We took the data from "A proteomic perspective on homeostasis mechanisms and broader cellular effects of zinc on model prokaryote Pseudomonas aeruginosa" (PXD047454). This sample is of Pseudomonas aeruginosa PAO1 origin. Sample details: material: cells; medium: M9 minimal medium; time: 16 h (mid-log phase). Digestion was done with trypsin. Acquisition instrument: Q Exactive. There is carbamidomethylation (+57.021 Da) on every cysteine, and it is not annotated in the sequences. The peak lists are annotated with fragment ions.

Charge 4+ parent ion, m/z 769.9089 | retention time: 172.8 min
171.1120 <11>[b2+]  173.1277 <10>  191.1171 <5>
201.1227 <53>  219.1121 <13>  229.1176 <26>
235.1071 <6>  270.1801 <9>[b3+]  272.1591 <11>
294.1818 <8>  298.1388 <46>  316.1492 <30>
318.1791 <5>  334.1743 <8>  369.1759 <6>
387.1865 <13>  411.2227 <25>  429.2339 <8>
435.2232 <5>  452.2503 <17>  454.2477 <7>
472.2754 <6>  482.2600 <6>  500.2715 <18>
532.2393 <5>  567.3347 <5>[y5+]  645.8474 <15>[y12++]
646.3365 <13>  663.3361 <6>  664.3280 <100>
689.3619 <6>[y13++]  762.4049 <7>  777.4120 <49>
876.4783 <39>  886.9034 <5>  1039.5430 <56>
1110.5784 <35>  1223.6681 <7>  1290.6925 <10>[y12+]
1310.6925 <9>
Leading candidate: AVVAYEPVWAIGTGLTASPAQAQEVHAAIR, probability 0.60; alternatively something unlisted, probability 0.40
Measured neutral mass: 3075.606 Da
Probably mixed in: DISLAYVIPDGTFK, 2+, precursor 769.91. Ions: b2+ 229.1176, y2+ 294.1818, b3+ 316.1492, b4+ 429.2339, y4+ 452.2503, b5+ 500.2715, b6+ 663.3361, y6+ 664.3280, b7+ 762.4049, y7+ 777.4120, y8+ 876.4783, y9+ 1039.5430, y10+ 1110.5784, y11+ 1223.6681, y12+ 1310.6925